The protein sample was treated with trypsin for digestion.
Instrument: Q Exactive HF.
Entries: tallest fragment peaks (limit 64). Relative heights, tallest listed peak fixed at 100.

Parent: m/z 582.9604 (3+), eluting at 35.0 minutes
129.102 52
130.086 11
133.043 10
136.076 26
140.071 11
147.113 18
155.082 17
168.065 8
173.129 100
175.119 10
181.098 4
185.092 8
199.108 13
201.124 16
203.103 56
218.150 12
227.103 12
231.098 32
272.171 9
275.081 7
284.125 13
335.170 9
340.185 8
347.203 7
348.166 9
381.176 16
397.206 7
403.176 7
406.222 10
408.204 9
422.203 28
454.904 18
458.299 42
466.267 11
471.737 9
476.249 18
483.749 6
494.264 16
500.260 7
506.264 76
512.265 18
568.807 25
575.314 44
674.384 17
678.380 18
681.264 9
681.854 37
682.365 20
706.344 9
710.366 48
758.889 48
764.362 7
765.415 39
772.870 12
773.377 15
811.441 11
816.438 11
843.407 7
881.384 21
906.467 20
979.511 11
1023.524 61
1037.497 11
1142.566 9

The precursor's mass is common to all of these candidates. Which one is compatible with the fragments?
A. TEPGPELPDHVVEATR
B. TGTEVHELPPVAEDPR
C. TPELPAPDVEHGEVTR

A
The b and y ion matches total 14 for A, 2 for B and 3 for C.

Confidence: firm, 99%
Peaks accounted for: y1 175.119; a2 203.103; b2 231.098; int(EPG) 284.125; int(PEL) 340.185; y3 347.203; int(EPGP) 381.176; int(GPEL) 397.206; y7(2+) 406.222; y4 476.249; int(PGPEL) 494.264; y14(3+) 506.264; y9(2+) 512.265; y10(2+) 568.807; y5 575.314; y6 674.384; y12(2+) 681.854; b7-18 706.344; y13(2+) 710.366; y14(2+) 758.889; y7 811.441; y9 1023.524